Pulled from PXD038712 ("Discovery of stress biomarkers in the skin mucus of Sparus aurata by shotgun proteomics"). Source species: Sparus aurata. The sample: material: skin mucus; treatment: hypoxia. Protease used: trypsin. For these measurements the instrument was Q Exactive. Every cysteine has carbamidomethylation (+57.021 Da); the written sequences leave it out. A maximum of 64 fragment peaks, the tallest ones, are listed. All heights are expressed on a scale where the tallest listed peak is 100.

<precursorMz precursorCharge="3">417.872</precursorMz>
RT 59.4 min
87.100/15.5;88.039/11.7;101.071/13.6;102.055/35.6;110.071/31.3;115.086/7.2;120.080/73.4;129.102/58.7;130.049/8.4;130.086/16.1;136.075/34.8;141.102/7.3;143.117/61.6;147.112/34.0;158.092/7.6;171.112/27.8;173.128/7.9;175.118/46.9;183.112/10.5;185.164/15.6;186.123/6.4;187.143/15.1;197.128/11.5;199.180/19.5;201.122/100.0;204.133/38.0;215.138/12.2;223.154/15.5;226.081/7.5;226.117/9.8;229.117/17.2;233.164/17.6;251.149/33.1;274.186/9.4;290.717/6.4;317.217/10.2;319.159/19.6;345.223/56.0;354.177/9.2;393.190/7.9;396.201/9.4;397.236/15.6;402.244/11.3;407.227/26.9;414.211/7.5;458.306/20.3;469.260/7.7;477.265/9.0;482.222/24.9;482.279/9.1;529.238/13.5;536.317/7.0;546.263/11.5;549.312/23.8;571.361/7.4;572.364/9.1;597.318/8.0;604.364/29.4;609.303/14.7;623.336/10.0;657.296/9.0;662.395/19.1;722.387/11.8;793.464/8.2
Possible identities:
- HLYDQLYDGK | 99%
Modified residues: none
Explained intensity: 30%
Bonds covered: 8 of 9
Precursor neutral mass: 1250.594 Da
Interpreted peaks:
129.102,y1-H2O
204.133,y2
136.075,imm Y
147.112,y1
251.149,b2
110.071,imm H
482.222,y4
319.159,y3
130.086,y1-NH3
223.154,a2
101.071,imm Q
529.238,b4
88.039,imm D
396.201,b3-H2O
657.296,b5
414.211,b3
186.123,y2-H2O